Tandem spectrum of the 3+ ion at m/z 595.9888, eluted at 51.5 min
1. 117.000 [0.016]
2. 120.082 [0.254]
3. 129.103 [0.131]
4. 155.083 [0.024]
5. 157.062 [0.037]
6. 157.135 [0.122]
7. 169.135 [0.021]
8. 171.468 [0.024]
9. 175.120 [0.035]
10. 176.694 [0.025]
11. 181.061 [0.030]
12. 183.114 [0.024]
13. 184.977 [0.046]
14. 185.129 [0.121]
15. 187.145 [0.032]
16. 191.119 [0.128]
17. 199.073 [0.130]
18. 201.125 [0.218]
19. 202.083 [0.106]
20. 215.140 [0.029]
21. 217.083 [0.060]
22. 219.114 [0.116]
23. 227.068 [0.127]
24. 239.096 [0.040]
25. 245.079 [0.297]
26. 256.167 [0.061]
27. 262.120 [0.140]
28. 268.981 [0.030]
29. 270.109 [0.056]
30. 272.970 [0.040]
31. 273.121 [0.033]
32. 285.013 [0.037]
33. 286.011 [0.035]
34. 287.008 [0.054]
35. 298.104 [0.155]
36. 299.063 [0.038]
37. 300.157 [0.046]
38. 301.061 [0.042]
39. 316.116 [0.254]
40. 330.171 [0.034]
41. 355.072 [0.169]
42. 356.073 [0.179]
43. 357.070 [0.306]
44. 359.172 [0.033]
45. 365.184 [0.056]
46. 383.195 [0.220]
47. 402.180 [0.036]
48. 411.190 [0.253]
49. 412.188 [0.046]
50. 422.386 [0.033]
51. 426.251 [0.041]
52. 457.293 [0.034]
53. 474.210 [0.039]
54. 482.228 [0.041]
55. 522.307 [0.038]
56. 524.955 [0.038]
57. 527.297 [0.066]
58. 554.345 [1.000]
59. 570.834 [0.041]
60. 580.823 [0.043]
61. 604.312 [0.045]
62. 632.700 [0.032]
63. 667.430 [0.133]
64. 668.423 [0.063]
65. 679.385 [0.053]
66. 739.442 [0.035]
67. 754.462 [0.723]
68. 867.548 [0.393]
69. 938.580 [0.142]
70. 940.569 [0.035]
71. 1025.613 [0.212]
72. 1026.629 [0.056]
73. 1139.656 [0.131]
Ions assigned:
  120.082 Imm-F
  129.103 y1-H2O
  155.083 PG internal
  157.135 AL-CO internal
  183.114 IS-H2O internal
  185.129 AL internal
  191.119 AF-CO internal
  201.125 IS internal
  202.083 NS internal
  217.083 a2
  219.114 AF internal
  227.068 b2-H2O
  245.079 b2
  256.167 ALA internal
  262.120 FN internal
  273.121 NSA internal
  298.104 b3-H2O
  300.157 DAL internal
  316.116 b3
  411.190 b4-H2O
  457.293 y4
  482.228 b5-H2O
  554.345 y5
  667.430 y6
  679.385 y13(2+)
  754.462 y7
  867.548 y8
  938.580 y9
  1025.613 y10
  1139.656 y11
Plausible peptides:
1) EDALAFNSAISLPGPRK [0.99]
Mass error: +1.4 ppm | Share of listed intensity explained: 69% | Protein: Cyclin-A2 (CCNA2, P20248) | Protein positions: 123-139 | Taxon: Homo sapiens | Neutral mass: 1784.945 Da

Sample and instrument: The sample analysed here came from Homo sapiens. Enzyme: trypsin. Fragmentation used: HCD.